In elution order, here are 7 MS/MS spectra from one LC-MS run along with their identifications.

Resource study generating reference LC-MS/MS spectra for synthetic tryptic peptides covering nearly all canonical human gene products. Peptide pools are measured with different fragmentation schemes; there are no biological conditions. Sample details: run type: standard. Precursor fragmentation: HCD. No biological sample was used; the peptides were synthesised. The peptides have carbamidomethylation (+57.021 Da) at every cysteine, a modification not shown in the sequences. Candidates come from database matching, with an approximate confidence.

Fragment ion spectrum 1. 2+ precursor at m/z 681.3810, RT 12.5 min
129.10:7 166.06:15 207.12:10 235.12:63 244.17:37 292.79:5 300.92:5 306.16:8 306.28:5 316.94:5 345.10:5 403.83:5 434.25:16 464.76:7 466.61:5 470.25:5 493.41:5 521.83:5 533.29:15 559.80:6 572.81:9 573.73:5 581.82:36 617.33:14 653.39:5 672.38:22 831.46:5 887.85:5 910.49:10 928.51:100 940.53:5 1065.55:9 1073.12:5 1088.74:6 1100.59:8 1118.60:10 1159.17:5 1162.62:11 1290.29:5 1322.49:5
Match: KAPHPAVTSAGTPK [90%]
Mass error: +0.8 ppm | Order not shown by the fragments: A6-T12, P13-K14
Peak annotations:
928.51,y10
235.12,PH internal
244.17,y2
581.82,y12++
672.38,prec-H2O++
434.25,b4
533.29,y11++
617.33,y13++
1162.62,y12
910.49,y10-H2O
1118.60,b12
207.12,PH-CO internal
572.81,y12-H2O++
306.16,APH internal
1100.59,b12-H2O
129.10,y1-H2O
464.76,y10++
559.80,b12++
831.46,y9

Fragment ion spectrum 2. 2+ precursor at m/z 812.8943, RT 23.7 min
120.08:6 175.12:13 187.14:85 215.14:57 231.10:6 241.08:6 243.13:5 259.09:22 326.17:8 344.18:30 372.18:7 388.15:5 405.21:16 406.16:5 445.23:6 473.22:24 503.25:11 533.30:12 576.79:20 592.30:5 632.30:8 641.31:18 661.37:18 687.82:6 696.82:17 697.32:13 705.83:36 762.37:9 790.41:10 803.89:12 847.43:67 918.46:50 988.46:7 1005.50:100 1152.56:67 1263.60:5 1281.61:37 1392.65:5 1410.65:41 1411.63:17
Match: TLEEFSAGEQKTER [99%]
Mass error: +0.0 ppm | Order not shown by the fragments: T12-E13
Peak annotations:
1005.50,y9
187.14,a2
1152.56,y10
847.43,y7
215.14,b2
918.46,y8
1410.65,y12
1281.61,y11
705.83,y12++
344.18,b3
473.22,b4
259.09,EE internal
576.79,y10++
641.31,y11++
661.37,y5
696.82,y12-H2O++
405.21,y3
175.12,y1
697.32,y12-NH3++
533.30,y4
803.89,prec-H2O++
503.25,y9++
790.41,y6
762.37,y13++
632.30,y11-H2O++
326.17,b3-H2O
372.18,LEE internal
988.46,y9-NH3
120.08,F immonium
231.10,TE internal
241.08,EE-H2O internal
445.23,a4
406.16,EEF internal
388.15,EEF-H2O internal
1392.65,y12-H2O
1263.60,y11-H2O
243.13,LE internal

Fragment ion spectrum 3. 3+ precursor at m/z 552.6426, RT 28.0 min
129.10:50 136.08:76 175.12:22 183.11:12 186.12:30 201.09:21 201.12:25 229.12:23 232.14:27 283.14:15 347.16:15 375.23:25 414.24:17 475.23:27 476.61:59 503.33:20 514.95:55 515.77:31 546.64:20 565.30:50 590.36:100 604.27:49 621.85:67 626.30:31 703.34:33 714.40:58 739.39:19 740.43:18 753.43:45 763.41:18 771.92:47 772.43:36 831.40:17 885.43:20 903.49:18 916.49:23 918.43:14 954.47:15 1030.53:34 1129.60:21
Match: LDGKIVNYYSKTVR [99%]
Mass error: +1.0 ppm | Order not shown by the fragments: G3-K4, T12-V13
Peak annotations:
590.36,y5
136.08,Y immonium
621.85,y10++
476.61,y12+++
714.40,y12++
514.95,y13+++
565.30,y9++
771.92,y13++
753.43,y6
1030.53,y8
515.77,y8++
186.12,GK internal
201.12,a2
375.23,y3
229.12,b2
916.49,y7
175.12,y1
1129.60,y9
546.64,prec-H2O+++
503.33,y4
763.41,y13-NH3++
903.49,b8
740.43,b7
414.24,b4
Probably mixed in: FHVQNLSQVEQDGR (3+, m/z 552.94): y2 232.14, y3 347.16, y4 475.23, y5 604.27, y6 703.34, b6 739.39, y7 831.40, b8 954.47

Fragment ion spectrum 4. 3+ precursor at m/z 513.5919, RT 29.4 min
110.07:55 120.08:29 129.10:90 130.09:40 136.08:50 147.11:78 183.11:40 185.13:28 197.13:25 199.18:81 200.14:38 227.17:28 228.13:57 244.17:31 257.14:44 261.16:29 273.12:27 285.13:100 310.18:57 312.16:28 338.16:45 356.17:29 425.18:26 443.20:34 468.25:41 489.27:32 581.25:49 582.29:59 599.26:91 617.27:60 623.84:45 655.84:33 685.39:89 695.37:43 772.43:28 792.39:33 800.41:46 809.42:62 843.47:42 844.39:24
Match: HFASSSLNLNSAYK [99%]
Mass error: +0.9 ppm | Order not shown by the fragments: H1-F2, S11-A12
Peak annotations:
285.13,b2
599.26,b6-H2O
129.10,y1-H2O
147.11,y1
809.42,y7
617.27,b6
582.29,y5
310.18,y2
228.13,LN internal
110.07,H immonium
136.08,Y immonium
338.16,b3-H2O
257.14,a2
695.37,y6
468.25,y4
130.09,y1-NH3
200.14,LN-CO internal
443.20,b4
792.39,y7-NH3
120.08,F immonium
356.17,b3
273.12,NSA internal
844.39,b8

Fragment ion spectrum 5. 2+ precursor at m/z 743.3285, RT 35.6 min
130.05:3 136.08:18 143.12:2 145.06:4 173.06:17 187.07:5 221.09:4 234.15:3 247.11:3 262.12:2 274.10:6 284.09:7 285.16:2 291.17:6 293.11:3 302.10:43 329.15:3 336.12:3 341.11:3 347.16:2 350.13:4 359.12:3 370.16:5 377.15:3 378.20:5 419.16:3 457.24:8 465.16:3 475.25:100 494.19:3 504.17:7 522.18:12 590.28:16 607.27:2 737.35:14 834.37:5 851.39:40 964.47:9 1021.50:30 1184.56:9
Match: DGEYGINFDPSGSK [99%]
Mass error: +0.3 ppm | Order not shown by the fragments: D1-G2, S13-K14
Peak annotations:
475.25,y5
302.10,b3
851.39,y8
1021.50,y10
136.08,Y immonium
173.06,b2
590.28,y6
737.35,y7
522.18,b5
1184.56,y11
964.47,y9
457.24,y5-H2O
284.09,b3-H2O
504.17,b5-H2O
274.10,a3
291.17,y3
187.07,GE internal
378.20,y4
834.37,y8-NH3
221.09,YG internal
145.06,a2
350.13,GEY internal
494.19,a5
329.15,PSGS internal
293.11,EY internal
465.16,b4
377.15,NFD internal
234.15,y2
262.12,NF internal
285.16,GIN internal

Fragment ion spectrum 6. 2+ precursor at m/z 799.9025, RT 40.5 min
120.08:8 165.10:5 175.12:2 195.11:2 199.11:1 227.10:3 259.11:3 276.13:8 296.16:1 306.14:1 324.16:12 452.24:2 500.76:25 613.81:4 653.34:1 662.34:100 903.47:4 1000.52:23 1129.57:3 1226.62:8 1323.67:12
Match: FQPPEPPSSWTGIR [90%]
Mass error: +1.0 ppm | Order not shown by the fragments: F1-Q2, P7-I13
Peak annotations:
662.34,y12++
500.76,y9++
1000.52,y9
324.16,PPE internal
1323.67,y12
1226.62,y11
120.08,F immonium
276.13,b2
903.47,y8
613.81,y11++
227.10,PE internal
1129.57,y10
259.11,b2-NH3
452.24,y8++
195.11,PP internal
175.12,y1
199.11,PE-CO internal
653.34,y12-H2O++
306.14,PPE-H2O internal

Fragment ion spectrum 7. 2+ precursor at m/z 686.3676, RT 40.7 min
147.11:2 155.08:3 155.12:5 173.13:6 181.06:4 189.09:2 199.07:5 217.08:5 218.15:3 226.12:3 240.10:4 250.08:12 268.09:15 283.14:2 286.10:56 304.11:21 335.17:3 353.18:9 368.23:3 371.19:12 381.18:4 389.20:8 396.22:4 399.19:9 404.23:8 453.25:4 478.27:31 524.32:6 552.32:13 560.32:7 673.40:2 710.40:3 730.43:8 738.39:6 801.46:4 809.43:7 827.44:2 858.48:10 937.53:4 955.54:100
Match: ESSIPGAGLGVWAK [99%]
Mass error: +0.9 ppm | Order not shown by the fragments: E1-S2, G10-V11
Peak annotations:
955.54,y10
286.10,b3-H2O
478.27,y10++
304.11,b3
858.48,y9
399.19,b4-H2O
730.43,y7
404.23,y3
560.32,y5
199.07,b2-H2O
217.08,b2
801.46,y8
453.25,PGAGLG internal
396.22,PGAGL internal
226.12,PGA internal
218.15,y2
155.08,PG internal
147.11,y1
673.40,y6
283.14,PGAG internal
189.09,a2